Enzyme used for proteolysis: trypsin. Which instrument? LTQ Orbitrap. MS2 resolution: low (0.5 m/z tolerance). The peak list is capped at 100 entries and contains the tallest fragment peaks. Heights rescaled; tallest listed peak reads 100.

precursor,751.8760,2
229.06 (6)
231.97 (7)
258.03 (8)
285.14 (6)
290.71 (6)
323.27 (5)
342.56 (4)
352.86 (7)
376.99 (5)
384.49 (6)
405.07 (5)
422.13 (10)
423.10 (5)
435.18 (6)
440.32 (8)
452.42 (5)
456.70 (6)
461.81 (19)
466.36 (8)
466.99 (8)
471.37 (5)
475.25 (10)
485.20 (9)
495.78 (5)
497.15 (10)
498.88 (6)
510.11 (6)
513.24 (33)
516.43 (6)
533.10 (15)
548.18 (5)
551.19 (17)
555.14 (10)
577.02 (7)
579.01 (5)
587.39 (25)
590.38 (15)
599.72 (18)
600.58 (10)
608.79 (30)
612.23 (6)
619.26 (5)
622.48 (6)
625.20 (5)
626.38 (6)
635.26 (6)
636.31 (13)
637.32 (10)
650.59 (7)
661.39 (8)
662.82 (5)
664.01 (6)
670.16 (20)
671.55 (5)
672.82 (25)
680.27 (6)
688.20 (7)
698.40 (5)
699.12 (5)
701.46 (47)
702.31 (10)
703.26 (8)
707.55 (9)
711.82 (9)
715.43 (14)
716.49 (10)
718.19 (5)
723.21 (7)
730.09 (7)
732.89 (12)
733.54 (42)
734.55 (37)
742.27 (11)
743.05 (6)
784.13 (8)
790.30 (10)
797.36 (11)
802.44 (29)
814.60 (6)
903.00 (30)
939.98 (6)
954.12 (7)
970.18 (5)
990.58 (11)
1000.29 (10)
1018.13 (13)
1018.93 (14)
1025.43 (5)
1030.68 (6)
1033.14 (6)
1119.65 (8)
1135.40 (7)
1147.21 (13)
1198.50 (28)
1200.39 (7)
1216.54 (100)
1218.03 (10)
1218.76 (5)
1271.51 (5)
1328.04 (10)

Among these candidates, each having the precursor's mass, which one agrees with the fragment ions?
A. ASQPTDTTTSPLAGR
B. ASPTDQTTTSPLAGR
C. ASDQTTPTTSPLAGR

ASQPTDTTTSPLAGR, choice A. Series b and y, matched ions: 19 for A, 13 for B and 13 for C.

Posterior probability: 99%
Peak labels:
  285.14 y3-H2O
  485.20 b5
  513.24 y5
  608.79 y12²⁺
  672.82 y13²⁺
  701.46 y7
  702.31 y7 iso1
  802.44 y8 or b8
  990.58 b10
  1119.65 y11
  1216.54 y12
  1271.51 b13